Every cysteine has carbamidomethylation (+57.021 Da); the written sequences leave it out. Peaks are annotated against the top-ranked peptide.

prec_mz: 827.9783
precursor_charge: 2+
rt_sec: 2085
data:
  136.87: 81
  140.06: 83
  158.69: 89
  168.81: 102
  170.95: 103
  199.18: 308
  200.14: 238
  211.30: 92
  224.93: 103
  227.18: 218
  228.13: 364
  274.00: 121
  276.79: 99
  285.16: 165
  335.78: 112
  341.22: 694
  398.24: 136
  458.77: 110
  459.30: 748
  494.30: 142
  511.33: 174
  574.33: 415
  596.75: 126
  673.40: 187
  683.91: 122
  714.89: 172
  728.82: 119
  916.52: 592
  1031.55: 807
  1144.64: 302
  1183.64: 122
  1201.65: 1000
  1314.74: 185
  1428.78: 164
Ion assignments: 199.18 a2 | 200.14 internal IN-CO | 227.18 b2 | 228.13 internal IN | 285.16 internal NLG | 341.22 b3 | 398.24 internal INLG | 458.77 y9++ | 459.30 y4 | 494.30 b5-NH3 | 511.33 b5 | 574.33 y5 | 673.40 y6 | 714.89 y14++ | 916.52 y9 | 1031.55 y10 | 1144.64 y11 | 1183.64 y12-H2O | 1201.65 y12 | 1314.74 y13 | 1428.78 y14
Peptide: LINLGIDSGVVDGKVR - confident, 99%
PTMs: none | Formula: C72H127N21O23 | Monoisotopic mass: 1653.9414 Da | Bonds covered: 9 of 15 | From protein: Regulator of chromosome condensation, RCC1 (Fjoh_1189, A5FKP6) | Measured neutral mass: 1653.942 Da

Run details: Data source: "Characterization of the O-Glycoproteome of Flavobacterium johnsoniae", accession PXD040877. Origin (species): Flavobacterium johnsoniae UW101. Conditions of this sample: strain: UW101; extract: SDS-PAGE gel bands, trypsin digest. Peptides were generated by digestion with trypsin. Spectrometer: Orbitrap Fusion Lumos.